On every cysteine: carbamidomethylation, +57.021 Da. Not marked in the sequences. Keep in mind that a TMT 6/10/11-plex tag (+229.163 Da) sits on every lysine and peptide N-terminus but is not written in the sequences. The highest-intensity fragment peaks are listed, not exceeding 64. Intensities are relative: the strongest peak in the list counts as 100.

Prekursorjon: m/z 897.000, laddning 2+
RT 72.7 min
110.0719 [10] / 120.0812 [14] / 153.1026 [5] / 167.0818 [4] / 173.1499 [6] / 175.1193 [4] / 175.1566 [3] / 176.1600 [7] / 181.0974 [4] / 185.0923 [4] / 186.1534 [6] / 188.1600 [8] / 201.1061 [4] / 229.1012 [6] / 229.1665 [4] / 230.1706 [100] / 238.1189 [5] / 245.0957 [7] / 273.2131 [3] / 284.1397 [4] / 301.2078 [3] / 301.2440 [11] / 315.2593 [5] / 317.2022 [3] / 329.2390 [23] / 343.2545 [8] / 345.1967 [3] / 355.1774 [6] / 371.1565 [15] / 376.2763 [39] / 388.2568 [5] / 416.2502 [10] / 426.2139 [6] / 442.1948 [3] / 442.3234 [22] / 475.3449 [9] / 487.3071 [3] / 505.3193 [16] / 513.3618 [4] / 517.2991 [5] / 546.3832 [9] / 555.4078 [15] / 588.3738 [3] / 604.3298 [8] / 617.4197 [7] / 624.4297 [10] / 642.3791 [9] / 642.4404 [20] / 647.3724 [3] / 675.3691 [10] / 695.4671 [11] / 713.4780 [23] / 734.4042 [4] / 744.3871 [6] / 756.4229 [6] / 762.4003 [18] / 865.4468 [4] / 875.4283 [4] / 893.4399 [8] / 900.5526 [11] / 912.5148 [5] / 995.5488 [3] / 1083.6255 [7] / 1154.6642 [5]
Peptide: WTSASMPWAAVK [near certain]
Molecular formula: C78[13C]8H131N17[15N]2O20S | Theoretical neutral mass: 1791.9748 Da | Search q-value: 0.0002 | Protein match: Isoaspartyl peptidase/L-asparaginase (Asrgl1, Q8C0M9) | Position in protein: 295-306 | Protein's organism: Mus musculus | Residues whose order the peaks leave open: P7-W8
Marked peaks: 230.1706 tag ion, 376.2763 y1+, 762.4003 b5+, 900.5526 y6+, 416.2502 b1+, 675.3691 b4+, 475.3449 y2+, 546.3832 y3+, 893.4399 b6+, 604.3298 b3+, 617.4197 y4+, 355.1774 internal-PWA, 426.2139 internal-PWAA, 744.3871 b5-H2O+, 517.2991 b2+, 388.2568 a1+, 734.4042 a5+, 875.4283 b6-H2O+, 865.4468 a6+, 647.3724 a4+

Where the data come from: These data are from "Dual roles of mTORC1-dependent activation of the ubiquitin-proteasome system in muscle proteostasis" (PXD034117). Species: Mus musculus. Conditions of this sample: material: skeletal muscle. Proteolysis: trypsin. Instrument | Q Exactive HF.